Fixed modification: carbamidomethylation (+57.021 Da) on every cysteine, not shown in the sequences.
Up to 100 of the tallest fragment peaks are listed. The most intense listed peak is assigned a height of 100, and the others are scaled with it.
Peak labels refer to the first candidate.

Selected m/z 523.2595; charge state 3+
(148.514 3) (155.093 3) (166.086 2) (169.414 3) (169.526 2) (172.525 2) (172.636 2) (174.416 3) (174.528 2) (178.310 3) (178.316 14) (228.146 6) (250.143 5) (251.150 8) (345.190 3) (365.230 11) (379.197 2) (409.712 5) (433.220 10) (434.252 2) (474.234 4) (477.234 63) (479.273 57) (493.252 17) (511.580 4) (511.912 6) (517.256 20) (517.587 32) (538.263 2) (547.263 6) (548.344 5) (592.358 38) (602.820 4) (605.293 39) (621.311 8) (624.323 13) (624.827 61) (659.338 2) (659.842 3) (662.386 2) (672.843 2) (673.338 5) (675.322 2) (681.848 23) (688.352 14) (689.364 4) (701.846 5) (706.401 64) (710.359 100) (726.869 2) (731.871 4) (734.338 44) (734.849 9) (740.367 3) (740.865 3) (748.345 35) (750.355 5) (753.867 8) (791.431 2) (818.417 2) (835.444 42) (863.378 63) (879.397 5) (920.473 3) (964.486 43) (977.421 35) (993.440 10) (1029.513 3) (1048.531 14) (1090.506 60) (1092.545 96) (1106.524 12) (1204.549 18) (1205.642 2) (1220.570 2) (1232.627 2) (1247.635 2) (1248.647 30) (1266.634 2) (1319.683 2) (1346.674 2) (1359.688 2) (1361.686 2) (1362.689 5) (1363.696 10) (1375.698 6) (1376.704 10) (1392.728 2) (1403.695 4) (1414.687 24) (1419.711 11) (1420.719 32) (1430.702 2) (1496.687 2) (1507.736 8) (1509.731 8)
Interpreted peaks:
| m/z | ion |
|---|---|
| 166.09 | y1 +F |
| 493.25 | y4 +RNG |
| 621.31 | y5 +Q |
| 750.36 | y6 +E |
| 879.40 | y7 +E |
| 993.44 | y8 +N |
| 1106.52 | y9 +L |
| 1220.57 | y10 +N |
| 1430.70 | y12 +LP |
| 477.23 | z4 |
| 605.29 | z5 +Q |
| 734.34 | z6 +E |
| 863.38 | z7 +E |
| 977.42 | z8 +N |
| 1090.51 | z9 +L |
| 1204.55 | z10 +N |
| 1414.69 | z12 +LP |
| 251.15 | b2 +HL |
| 345.19 | b6^2 |
| 818.42 | b7 +E |
| 409.71 | b7^2 |
| 474.23 | b8^2 +E |
| 538.26 | b9^2 +Q |
| 673.34 | b11^2 +RN |
| 701.85 | b12^2 +G |
| 155.09 | c1 +H |
| 365.23 | c3 +LP |
| 479.27 | c4 +N |
| 592.36 | c5 +L |
| 706.40 | c6 +N |
| 835.44 | c7 +E |
| 964.49 | c8 +E |
| 1092.55 | c9 +Q |
| 1248.65 | c10 +R |
| 624.83 | c10^2 |
| 1362.69 | c11 +N |
| 681.85 | c11^2 |
| 1419.71 | c12 +G |
| 710.36 | c12^2 |
| 1247.64 | c10-1 |
| 1361.69 | c11-1 |
| 517.26 | precursor-18^3 |
| 517.59 | precursor-17^3 |
Peptide: HLPNLNEEQRNGF
Est. probability: 99%
Competing matches: none
Elemental formula: C67H102N22O22
Calculated mass: 1566.7539 Da
Precursor error: +1.8 ppm
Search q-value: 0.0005
Protein match: Immunoglobulin G-binding protein A (spa, P38507)
Protein's organism: Staphylococcus aureus
Measured neutral mass: 1566.757 Da
Residues the ladder does not order: none

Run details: Organism(s): Homo sapiens. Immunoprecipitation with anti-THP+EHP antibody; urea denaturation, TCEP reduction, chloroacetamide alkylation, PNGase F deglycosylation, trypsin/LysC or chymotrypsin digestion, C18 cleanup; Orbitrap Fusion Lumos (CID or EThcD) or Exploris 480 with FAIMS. Recorded for this sample: method: Orbitrap Fusion Lumos, chymotrypsin digest, EThcD. Cleavage enzyme: chymotrypsin. The technique used to fragment the peptides was EThcD.